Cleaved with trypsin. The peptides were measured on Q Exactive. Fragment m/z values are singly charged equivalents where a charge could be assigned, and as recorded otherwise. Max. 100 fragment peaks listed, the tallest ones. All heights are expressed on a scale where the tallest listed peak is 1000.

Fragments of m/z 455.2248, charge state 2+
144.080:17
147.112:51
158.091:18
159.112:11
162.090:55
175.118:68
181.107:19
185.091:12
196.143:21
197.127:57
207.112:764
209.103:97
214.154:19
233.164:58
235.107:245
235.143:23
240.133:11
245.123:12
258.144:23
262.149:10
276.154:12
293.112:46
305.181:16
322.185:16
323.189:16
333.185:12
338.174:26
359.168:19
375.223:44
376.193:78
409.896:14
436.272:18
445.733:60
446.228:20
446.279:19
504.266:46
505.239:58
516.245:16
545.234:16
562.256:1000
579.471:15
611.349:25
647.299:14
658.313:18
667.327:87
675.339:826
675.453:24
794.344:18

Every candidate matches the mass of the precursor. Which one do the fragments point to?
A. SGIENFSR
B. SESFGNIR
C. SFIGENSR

C, peptide SFIGENSR.

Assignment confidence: near certain
Assignments: y5+ at 562.256, y6+ at 675.339, a2+ at 207.112, b2+ at 235.107, y3+ at 376.193, y1+ at 175.118, y4+ at 505.239, y6++ at 338.174, y3-NH3+ at 359.168, y1-NH3+ at 158.091, y6-NH3+ at 658.313, b5-H2O+ at 516.245, y5-NH3+ at 545.234, y2-NH3+ at 245.123, y2+ at 262.149